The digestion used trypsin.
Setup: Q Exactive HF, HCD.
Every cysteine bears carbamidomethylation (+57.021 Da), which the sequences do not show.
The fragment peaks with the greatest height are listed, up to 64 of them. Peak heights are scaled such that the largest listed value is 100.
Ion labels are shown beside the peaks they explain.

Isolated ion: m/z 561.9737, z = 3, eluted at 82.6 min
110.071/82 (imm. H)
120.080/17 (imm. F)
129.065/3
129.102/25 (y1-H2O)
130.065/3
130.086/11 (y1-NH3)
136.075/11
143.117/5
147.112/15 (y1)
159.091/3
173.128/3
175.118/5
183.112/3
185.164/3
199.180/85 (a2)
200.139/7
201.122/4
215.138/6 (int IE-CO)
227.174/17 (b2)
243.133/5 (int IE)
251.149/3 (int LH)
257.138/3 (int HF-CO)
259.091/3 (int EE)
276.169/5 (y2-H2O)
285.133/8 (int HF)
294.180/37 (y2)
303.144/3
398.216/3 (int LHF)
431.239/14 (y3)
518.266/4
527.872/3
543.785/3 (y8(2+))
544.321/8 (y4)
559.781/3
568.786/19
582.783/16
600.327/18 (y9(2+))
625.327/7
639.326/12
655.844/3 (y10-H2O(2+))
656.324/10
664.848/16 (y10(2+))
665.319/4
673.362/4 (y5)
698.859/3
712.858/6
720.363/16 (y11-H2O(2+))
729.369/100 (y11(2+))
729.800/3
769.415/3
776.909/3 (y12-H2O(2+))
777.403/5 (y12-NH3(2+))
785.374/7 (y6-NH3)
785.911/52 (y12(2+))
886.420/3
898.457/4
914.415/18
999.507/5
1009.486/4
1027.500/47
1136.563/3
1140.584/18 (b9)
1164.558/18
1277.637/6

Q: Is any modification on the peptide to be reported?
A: No.

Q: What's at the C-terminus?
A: Lysine, symbol K.

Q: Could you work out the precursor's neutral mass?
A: 1682.899 Da, found by subtracting 1.00728 from the m/z and multiplying the difference by 3.

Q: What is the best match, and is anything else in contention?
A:
1. IIEEIRQEELHFK - 99%